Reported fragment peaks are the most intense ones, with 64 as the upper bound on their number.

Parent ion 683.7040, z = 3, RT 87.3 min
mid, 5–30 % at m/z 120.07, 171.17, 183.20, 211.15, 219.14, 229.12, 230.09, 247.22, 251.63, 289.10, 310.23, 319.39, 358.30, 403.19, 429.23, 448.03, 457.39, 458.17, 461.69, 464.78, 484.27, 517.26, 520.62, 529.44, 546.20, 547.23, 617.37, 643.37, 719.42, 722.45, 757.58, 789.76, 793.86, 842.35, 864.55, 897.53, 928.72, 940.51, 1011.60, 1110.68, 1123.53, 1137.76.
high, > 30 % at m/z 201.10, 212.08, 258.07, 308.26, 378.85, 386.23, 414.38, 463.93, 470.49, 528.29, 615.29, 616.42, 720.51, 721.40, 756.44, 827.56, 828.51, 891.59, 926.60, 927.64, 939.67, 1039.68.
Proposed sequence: HGFTSLLAVIAPNLPC(+57.02)KPN (prob. 0.99)
Mods: carbamidomethylation on C16; Molecular formula: C93H149N25O25S; Calculated monoisotopic mass: 2048.0877 Da; Share of listed intensity explained: 46%; Termini: one end was not made by the enzyme
Ions assigned:
358.30	y3
615.29	y5
308.26	y5++
842.35	y7
939.67	y8
470.49	y8++
1123.53	y10
643.37	b6
756.44	b7
378.85	b7++
827.56	b8
414.38	b8++
926.60	b9
463.93	b9++
1039.68	b10
520.62	b10++
1110.68	b11
120.07	Imm-F
616.42	y5 iso1
757.58	b7 iso1
828.51	b8 iso1
940.51	y8 iso1

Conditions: Organism(s): Methylorubrum extorquens PA1. The sample: strain: PA1; material: bacterial cells. The digesting enzyme was trypsin. Mass spectrometer Orbitrap Fusion, fragmentation HCD. Fragment tolerance: 0.5 m/z.